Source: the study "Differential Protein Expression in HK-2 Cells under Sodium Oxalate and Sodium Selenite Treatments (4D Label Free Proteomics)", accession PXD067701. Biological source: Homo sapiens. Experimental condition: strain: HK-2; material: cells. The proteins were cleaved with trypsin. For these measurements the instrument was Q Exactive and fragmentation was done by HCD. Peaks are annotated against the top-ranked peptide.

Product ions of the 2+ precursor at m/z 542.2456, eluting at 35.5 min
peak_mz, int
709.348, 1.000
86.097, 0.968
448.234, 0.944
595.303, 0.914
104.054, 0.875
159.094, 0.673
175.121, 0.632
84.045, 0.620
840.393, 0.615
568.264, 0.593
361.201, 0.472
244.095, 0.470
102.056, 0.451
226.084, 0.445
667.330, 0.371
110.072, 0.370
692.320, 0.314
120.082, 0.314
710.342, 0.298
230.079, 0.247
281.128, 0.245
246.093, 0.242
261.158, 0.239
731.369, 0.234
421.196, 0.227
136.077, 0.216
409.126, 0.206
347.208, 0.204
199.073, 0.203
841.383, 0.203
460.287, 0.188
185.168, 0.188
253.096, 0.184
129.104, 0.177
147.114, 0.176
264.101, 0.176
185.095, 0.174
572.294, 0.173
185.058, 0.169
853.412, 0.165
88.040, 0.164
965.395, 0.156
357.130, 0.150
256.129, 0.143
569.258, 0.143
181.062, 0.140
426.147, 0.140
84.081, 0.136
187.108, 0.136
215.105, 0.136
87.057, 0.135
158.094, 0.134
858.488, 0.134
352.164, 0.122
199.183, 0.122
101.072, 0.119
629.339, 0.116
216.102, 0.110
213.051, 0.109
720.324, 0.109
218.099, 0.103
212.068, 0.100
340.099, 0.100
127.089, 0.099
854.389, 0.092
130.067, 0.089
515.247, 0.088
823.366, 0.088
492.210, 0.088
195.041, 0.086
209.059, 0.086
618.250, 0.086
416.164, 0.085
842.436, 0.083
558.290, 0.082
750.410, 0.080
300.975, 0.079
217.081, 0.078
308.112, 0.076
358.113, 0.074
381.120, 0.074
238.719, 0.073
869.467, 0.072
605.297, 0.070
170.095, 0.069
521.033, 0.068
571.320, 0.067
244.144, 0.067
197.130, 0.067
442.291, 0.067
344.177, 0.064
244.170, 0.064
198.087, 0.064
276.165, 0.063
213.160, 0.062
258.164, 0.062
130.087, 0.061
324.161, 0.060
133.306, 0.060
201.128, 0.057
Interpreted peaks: 175.121 is y1, 361.201 is y2, 448.234 is y3, 595.303 is y4, 709.348 is y5, 840.393 is y6, 244.095 is b2, 158.094 is y1-17, 344.177 is y2-17, 692.320 is y5-17, 823.366 is y6-17, 226.084 is b2-18, 357.130 is b3-18, 358.113 is b3-17, 102.056 is a1, 216.102 is a2, 84.045 is E-18 immonium, 87.057 is N immonium, 104.054 is M immonium, 120.082 is F immonium, 159.094 is W immonium
Sequence: ENMNFSWR [firm, 99%]
Calculated mass: 1082.4604 Da
Mass error: +15.0 ppm
Matched intensity: 45%
Backbone bonds with an ion: 6 of 7
From protein: RNA-binding protein FUS (FUS, P35637)
Residues: 434-441
Taxon: Homo sapiens
Precursor neutral mass: 1082.477 Da
Specificity: one end was not made by the enzyme